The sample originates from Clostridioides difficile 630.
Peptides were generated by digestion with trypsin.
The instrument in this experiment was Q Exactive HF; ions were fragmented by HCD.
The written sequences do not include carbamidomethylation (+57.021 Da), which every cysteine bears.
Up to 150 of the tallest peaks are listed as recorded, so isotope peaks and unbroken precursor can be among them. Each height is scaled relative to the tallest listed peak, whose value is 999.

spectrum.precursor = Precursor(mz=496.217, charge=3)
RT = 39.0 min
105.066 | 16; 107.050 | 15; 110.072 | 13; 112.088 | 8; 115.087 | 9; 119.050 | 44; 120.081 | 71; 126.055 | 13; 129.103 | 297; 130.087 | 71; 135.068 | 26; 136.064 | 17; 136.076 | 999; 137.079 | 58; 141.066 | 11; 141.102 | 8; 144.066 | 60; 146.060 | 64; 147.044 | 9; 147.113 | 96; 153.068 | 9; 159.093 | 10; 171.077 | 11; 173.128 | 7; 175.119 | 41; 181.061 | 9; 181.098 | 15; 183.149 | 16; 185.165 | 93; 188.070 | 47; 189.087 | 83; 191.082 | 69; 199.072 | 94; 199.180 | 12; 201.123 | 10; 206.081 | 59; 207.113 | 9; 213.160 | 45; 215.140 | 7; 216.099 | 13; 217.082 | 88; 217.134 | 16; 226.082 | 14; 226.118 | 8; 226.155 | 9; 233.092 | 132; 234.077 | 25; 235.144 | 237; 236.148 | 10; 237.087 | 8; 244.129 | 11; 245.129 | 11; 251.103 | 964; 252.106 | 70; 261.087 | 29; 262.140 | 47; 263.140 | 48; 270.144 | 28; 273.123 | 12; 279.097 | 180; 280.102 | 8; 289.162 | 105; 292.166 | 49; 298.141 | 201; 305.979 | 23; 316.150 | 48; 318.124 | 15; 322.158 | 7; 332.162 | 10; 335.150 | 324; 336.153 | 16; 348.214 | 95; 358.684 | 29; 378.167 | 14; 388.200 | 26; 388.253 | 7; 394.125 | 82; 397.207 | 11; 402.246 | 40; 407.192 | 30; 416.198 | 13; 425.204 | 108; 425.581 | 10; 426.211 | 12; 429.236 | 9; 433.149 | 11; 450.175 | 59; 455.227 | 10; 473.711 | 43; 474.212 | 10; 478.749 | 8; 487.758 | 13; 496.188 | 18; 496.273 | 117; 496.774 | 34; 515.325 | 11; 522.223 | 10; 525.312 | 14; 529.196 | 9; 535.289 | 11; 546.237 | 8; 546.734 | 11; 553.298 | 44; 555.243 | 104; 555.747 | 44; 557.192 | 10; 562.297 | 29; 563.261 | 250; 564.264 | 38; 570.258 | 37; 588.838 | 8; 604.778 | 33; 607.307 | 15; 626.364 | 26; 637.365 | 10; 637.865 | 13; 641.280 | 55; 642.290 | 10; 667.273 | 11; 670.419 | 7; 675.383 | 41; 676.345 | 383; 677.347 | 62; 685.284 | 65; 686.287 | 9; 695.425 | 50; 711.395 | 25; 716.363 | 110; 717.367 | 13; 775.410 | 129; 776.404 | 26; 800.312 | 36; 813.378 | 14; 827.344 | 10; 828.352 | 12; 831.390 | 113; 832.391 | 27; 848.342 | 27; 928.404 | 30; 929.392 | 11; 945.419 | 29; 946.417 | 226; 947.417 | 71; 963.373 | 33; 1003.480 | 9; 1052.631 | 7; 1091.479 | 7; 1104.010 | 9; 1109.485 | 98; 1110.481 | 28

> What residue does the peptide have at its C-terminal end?
Residue: lysine (K).

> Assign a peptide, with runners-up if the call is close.
DYVYDDYKYN[Deamidated]K, 0.99

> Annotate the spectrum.
129.10 = y1-H2O, 130.09 = y1-NH3, 136.08 = immonium Y, 137.08 = immonium Y 13C, 147.11 = y1, 235.14 = int. YV-CO, 236.15 = int. YV-CO 13C, 244.13 = y2-H2O, 251.10 = a2, 252.11 = a2 13C, 261.09 = b2-H2O, 262.14 = y2, 263.14 = int. YV, 279.10 = b2, 280.10 = b2 13C, 292.17 = int. YK, 358.68 = y5++, 378.17 = b3, 394.13 = int. YDD, 407.19 = y6-H2O++, 416.20 = y6++, 425.20 = y3, 426.21 = y3 13C, 455.23 = int. YKY, 473.71 = y7++, 474.21 = y7++ 13C, 522.22 = int. DDYK, 535.29 = y4-H2O, 546.24 = y8-H2O++, 546.73 = y8-NH3++, 553.30 = y4, 555.24 = y8++, 555.75 = y8++ 13C, 557.19 = int. YDDY, 570.26 = int. DYKY, 604.78 = y9++, 716.36 = y5, 717.37 = y5 13C, 813.38 = y6-H2O, 831.39 = y6, 832.39 = y6 13C, 928.40 = y7-H2O, 929.39 = y7-NH3, 946.42 = y7, 947.42 = y7 13C, 1091.48 = y8-H2O, 1109.49 = y8, 1110.48 = y8 13C

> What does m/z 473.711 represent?
The peak at m/z 473.711 comes from y7++, that is, the last 7 residues (DDYKYNK), charge 2+.

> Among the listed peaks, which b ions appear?
b2 and b3.